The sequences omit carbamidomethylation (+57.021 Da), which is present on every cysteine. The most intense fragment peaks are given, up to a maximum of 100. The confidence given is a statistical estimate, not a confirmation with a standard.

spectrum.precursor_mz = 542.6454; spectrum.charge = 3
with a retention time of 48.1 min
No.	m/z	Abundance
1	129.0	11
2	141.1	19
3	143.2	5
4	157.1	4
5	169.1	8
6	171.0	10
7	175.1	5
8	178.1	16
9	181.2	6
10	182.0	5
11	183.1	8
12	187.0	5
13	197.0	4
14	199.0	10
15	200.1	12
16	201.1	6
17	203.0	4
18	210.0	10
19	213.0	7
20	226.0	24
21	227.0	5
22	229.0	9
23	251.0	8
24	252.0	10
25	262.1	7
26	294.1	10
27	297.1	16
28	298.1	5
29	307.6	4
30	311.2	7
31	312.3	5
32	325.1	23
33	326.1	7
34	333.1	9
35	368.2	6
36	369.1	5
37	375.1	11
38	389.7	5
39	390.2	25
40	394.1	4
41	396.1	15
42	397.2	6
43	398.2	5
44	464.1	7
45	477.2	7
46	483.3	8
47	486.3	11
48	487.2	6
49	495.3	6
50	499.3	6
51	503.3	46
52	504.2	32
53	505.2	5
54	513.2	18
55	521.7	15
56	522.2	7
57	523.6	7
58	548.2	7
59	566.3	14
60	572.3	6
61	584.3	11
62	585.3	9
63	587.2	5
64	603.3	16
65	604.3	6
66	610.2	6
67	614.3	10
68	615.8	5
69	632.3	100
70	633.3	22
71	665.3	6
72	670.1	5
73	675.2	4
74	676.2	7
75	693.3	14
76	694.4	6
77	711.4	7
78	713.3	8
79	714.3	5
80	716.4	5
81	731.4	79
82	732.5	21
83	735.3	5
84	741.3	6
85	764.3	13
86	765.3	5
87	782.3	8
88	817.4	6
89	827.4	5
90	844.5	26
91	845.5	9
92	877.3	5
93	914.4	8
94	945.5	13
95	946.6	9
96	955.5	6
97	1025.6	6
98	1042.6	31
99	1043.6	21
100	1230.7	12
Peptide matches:
1) APQVSTPTLVEISRK	99%
Mods: none
Elemental formula: C71H124N20O23
Share of listed intensity explained: 53%
Backbone bonds with an ion: 11 of 14
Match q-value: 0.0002
Neutral mass: 1624.914 Da
Peak assignments:
y5+	632.3
y6+	731.4
y4+	503.3
y9+	1042.6
y7+	844.5
y3+	390.2
y5+ 13C	633.3
y6+ 13C	732.5
y9+ 13C	1043.6
a2+	141.1
b3+	297.1
y9++	521.7
b4+	396.1
b6-H2O+	566.3
b8-H2O+	764.3
y8+	945.5
y11+	1230.7
b6+	584.3
y4-NH3+	486.3
y1-H2O+	129.0
y4++	252.0
y5-H2O+	614.3
y7+ 13C	845.5
y8+ 13C	946.6
b2+	169.1
b8+	782.3
b5+	483.3
y10++	572.3
b4+ 13C	397.2
y11++	615.8
b8-H2O+ 13C	765.3

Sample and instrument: Digestion: trypsin. Fragmentation by HCD. Expect fragment mass errors of up to 0.5 m/z.